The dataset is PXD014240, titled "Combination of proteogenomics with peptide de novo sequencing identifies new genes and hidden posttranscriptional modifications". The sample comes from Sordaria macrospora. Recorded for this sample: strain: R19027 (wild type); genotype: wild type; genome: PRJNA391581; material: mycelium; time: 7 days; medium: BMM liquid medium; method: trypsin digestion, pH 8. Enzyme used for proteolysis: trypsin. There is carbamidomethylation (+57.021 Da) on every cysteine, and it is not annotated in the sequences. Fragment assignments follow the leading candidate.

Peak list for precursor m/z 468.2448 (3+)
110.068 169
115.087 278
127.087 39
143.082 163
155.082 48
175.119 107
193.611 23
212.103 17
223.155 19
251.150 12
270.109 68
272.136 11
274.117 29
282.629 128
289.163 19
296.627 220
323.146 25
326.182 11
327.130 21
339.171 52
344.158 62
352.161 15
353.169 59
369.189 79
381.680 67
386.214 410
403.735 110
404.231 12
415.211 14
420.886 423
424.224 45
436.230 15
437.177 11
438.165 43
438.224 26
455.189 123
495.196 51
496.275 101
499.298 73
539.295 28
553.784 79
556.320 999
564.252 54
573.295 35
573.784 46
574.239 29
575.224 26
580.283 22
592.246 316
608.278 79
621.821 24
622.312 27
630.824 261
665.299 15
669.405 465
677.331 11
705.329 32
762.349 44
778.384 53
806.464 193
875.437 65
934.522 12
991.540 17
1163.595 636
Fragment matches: {"175.12": "y1 +R", "289.16": "y2 +N", "386.21": "y3 +P", "193.61": "y3^2", "499.30": "y4 +L", "556.32": "y5 +G", "669.41": "y6 +L", "806.46": "y7 +H", "403.74": "y7^2", "934.52": "y8 +Q", "991.54": "y9 +G", "496.28": "y9^2", "553.78": "y10^2 +D", "1163.60": "y11 +G", "630.82": "y12^2 +P", "420.89": "y12^3", "143.08": "b2 +AA", "272.14": "y2-NH3", "369.19": "y3-NH3", "539.30": "y5-NH3", "573.30": "y11-H2O^2", "573.78": "y11-NH3^2", "621.82": "y12-H2O^2", "622.31": "y12-NH3^2", "115.09": "a2", "127.09": "int(PG-CO)", "155.08": "int(PG)", "212.10": "int(PN)", "223.16": "int(HL-CO)", "251.15": "int(HL)", "270.11": "int(PGD)", "323.15": "int(GQH)", "327.13": "int(PGDG)", "436.23": "int(GQHL)", "455.19": "int(PGDGQ)", "592.25": "int(PGDGQH)"}
Best match: AAPGDGQHLGLPNR
Reliability: 99%
Mods: none
Mass error: +0.9 ppm
Intensity explained: 79%
Cleavages seen: 12 of 13
Protein: alpha-glucosidase (SMACR_08660, A0A8S8ZKC9)
Taxon: Sordaria macrospora
Measured neutral mass: 1401.713 Da
Order taken from the database: none